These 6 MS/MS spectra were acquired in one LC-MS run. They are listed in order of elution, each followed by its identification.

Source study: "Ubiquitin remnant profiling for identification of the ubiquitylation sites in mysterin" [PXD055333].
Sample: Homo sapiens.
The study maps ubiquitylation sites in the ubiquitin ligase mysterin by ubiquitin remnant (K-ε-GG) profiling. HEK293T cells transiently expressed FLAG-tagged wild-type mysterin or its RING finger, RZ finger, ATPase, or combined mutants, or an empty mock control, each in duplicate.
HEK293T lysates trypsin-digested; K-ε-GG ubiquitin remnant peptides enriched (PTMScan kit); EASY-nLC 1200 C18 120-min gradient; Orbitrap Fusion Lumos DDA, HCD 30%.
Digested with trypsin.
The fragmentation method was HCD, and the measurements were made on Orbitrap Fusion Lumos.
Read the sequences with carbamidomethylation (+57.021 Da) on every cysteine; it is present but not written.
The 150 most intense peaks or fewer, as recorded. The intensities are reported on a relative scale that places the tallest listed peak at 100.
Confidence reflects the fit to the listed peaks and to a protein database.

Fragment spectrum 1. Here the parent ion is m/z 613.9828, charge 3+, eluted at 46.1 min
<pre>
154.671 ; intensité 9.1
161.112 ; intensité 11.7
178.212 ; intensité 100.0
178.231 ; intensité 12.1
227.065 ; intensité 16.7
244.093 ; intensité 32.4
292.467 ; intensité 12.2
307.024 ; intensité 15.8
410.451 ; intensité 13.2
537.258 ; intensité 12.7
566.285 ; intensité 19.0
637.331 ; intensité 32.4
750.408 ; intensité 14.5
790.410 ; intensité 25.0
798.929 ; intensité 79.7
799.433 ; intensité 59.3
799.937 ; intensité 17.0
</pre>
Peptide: DQPQHLEK(gg)IAYQQK
Confidence: 90%
Next best: -
Explained intensity: 60%
Bond coverage: 3 of 13
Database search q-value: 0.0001
Protein's organism: Homo sapiens
Peak labels: 637.33 -> y(5), 750.41 -> y(6), 798.93 -> y(12)++, 244.09 -> b(2), 790.41 -> y(12)-NH3++, 227.07 -> b(2)-NH3, 537.26 -> b(8)-NH3++, 799.43 -> y(12)++ iso1, 799.94 -> y(12)++ iso2

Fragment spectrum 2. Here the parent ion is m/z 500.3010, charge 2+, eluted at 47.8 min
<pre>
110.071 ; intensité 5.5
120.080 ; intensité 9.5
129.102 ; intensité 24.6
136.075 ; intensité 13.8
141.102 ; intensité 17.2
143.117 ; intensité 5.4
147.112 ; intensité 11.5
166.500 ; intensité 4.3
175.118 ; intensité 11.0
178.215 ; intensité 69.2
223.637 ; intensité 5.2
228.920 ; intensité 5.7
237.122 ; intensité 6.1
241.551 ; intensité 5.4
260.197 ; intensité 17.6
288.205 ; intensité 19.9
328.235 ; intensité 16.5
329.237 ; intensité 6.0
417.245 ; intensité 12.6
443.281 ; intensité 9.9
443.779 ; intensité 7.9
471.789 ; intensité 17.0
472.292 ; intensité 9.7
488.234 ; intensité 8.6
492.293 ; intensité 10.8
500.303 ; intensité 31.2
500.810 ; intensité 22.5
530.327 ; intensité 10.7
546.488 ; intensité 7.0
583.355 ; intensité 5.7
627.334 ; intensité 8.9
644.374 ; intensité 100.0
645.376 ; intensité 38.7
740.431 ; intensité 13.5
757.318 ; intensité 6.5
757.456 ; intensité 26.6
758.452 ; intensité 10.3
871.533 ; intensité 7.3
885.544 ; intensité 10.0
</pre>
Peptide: K(gg)INLELR
Confidence: 99%
Next best: -
Explained intensity: 46%
Bond coverage: 6 of 6
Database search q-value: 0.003
Protein's organism: Homo sapiens
Peak labels: 175.12 -> y(1), 288.21 -> y(2), 417.25 -> y(3), 530.33 -> y(4), 644.37 -> y(5), 757.46 -> y(6), 583.36 -> b(4), 740.43 -> y(6)-NH3, 328.24 -> a(2), 500.30 -> p++, 329.24 -> a(2) iso1, 645.38 -> y(5) iso1

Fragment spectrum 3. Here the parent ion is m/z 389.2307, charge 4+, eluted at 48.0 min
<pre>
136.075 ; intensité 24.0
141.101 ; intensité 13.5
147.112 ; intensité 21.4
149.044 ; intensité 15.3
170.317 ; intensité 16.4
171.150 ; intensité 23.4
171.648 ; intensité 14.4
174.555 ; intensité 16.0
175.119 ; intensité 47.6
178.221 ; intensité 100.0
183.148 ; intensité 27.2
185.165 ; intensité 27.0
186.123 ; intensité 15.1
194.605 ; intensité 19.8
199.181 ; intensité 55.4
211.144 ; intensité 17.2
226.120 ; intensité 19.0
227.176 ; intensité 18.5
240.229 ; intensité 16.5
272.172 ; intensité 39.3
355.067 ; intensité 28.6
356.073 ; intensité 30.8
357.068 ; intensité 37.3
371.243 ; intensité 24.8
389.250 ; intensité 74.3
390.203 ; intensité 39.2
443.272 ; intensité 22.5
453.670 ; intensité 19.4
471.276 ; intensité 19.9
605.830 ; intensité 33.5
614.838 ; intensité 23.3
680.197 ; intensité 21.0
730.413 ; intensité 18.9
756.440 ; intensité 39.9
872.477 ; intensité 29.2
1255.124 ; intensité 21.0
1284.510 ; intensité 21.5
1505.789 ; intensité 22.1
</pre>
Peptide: VLLGETGKEK(gg)LPR
Confidence: 85%
Next best: VLLGETGK(gg)EKLPR (prob. 5%)
The fragments leave the site open.
Explained intensity: 21%
Bond coverage: 5 of 12
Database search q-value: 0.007
Protein's organism: Homo sapiens
Peak labels for the first candidate: 175.12 -> y(1), 272.17 -> y(2), 756.44 -> y(5), 471.28 -> y(7)++, 614.84 -> y(10)++, 605.83 -> y(10)-H2O++, 185.17 -> a(2)

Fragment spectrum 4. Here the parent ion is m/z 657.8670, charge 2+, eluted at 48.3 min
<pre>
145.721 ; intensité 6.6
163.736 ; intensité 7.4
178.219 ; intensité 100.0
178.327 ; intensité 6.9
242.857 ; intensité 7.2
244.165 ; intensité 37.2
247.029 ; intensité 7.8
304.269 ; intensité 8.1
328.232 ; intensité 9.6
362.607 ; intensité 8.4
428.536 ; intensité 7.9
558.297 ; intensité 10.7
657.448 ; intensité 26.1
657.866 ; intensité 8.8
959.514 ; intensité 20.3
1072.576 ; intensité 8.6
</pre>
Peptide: K(gg)LTELGTVDPK
Confidence: 90%
Next best: -
Explained intensity: 30%
Bond coverage: 3 of 10
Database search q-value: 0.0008
Protein's organism: Homo sapiens
Peak labels: 244.17 -> y(2), 959.51 -> y(9), 1072.58 -> y(10), 328.23 -> a(2), 657.87 -> p++

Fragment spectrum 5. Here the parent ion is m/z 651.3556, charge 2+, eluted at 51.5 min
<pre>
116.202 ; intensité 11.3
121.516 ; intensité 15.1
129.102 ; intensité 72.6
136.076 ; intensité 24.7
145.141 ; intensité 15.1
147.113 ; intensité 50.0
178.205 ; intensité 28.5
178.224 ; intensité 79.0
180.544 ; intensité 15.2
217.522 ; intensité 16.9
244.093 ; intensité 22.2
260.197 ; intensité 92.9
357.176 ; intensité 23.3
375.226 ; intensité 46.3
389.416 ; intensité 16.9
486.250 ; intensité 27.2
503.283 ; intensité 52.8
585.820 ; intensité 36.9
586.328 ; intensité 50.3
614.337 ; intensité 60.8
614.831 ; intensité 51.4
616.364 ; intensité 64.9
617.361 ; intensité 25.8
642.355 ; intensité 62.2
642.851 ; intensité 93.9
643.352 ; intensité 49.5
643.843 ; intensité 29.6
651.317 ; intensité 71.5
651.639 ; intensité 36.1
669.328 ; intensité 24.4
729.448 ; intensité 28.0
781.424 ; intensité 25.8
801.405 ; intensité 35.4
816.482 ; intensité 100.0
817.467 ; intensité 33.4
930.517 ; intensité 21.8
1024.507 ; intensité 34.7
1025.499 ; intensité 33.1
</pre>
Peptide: QDK(gg)SIIQDLK
Confidence: 99%
Next best: -
Explained intensity: 53%
Bond coverage: 8 of 9
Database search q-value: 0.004
Protein's organism: Homo sapiens
Peak labels: 147.11 -> y(1), 260.20 -> y(2), 375.23 -> y(3), 503.28 -> y(4), 616.36 -> y(5), 729.45 -> y(6), 816.48 -> y(7), 244.09 -> b(2), 129.10 -> y(1)-H2O, 669.33 -> b(5)-NH3, 781.42 -> b(6)-H2O, 1024.51 -> b(8)-H2O, 642.36 -> p-H2O++, 642.85 -> p-NH3++, 357.18 -> internal IQD, 643.35 -> p-NH3++ iso1

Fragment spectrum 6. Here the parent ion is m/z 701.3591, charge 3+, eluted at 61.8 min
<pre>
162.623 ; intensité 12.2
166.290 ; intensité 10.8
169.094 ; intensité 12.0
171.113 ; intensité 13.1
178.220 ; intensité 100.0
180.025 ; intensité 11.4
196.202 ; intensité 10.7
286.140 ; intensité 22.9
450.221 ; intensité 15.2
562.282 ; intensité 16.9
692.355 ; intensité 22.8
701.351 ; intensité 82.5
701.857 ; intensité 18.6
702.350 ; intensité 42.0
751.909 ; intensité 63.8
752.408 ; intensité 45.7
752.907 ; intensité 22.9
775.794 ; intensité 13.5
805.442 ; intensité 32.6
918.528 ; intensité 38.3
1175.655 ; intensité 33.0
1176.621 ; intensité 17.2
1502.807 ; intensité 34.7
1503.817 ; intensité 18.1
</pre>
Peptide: GIDANEPTEGSILLK(gg)SSEK
Confidence: 90%
Next best: -
Explained intensity: 51%
Bond coverage: 8 of 18
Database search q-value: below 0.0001
Protein's organism: Homo sapiens
Peak labels: 450.22 -> y(4), 692.36 -> y(5), 805.44 -> y(6), 918.53 -> y(7), 1175.66 -> y(10), 1502.81 -> y(13), 751.91 -> y(13)++, 171.11 -> b(2), 286.14 -> b(3), 752.41 -> y(13)++ iso1, 752.91 -> y(13)++ iso2, 1503.82 -> y(13) iso1